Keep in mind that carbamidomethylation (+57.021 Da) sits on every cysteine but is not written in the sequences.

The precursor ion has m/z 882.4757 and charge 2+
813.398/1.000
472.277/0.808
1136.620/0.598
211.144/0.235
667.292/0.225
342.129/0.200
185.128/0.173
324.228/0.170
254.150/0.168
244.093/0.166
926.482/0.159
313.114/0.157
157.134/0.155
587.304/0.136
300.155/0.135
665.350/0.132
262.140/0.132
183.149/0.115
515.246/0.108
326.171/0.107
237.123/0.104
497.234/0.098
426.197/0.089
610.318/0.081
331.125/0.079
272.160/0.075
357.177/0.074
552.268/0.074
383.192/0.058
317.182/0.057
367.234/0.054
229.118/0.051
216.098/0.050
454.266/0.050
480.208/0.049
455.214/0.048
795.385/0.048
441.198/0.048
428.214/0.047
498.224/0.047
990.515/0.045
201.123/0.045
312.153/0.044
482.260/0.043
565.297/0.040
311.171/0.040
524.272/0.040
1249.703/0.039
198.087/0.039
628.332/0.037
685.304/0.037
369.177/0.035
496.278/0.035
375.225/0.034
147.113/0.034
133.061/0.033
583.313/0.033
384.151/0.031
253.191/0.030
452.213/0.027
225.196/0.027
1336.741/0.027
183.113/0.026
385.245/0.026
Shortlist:
1. ALDQSLPIIPEDPLDK, confident, 99%
PTMs: none
Calculated mass: 1762.9353 Da
Precursor error: +0.9 ppm
Cleavages seen: 12 of 15
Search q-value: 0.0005
Residues the ladder does not order: A1-L2, P7-I8, P10-E11
Ion assignments: 147.113 y1 | 157.134 a2 | 183.113 internal SL-H2O | 183.149 internal LP-CO | 185.128 b2 | 198.087 internal QS-H2O | 201.123 internal SL | 211.144 internal LP | 216.098 internal QS | 229.118 internal LD | 244.093 internal DQ | 262.140 y2 | 272.160 a3 | 300.155 b3 | 313.114 internal DQS-H2O | 324.228 internal LPI | 326.171 internal DPL | 331.125 internal DQS | 342.129 internal PED | 357.177 internal LDQ | 375.225 y3 | 428.214 b4 | 441.198 internal DPLD | 454.266 y4-H2O | 455.214 internal IPED | 472.277 y4 | 497.234 b5-H2O | 498.224 b5-NH3 | 515.246 b5 | 552.268 internal PEDPL | 587.304 y5 | 610.318 b6-H2O | 628.332 b6 | 665.350 internal PIIPED | 667.292 internal PEDPLD | 795.385 y7-H2O | 813.398 y7 | 926.482 y8 | 1136.620 y10 | 1249.703 y11 | 1336.741 y12

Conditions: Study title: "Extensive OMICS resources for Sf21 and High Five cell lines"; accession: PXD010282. Species listed for the study: Spodoptera frugiperda and Trichoplusia ni. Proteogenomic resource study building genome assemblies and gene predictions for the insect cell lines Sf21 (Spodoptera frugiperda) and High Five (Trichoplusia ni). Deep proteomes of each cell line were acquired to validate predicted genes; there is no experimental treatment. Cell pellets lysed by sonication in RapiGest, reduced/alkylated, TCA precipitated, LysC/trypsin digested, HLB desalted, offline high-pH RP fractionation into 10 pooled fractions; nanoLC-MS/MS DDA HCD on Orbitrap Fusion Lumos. Sample details: strain: Sf21; material: cells; extract: tryptic peptides, high pH reversed-phase prefractionated; method: MaxQuant Andromeda peak list, HCD FTMS. The sample was digested using trypsin. Peaks come from MaxQuant's processed lists, in which most multiply charged fragments are given as 1+.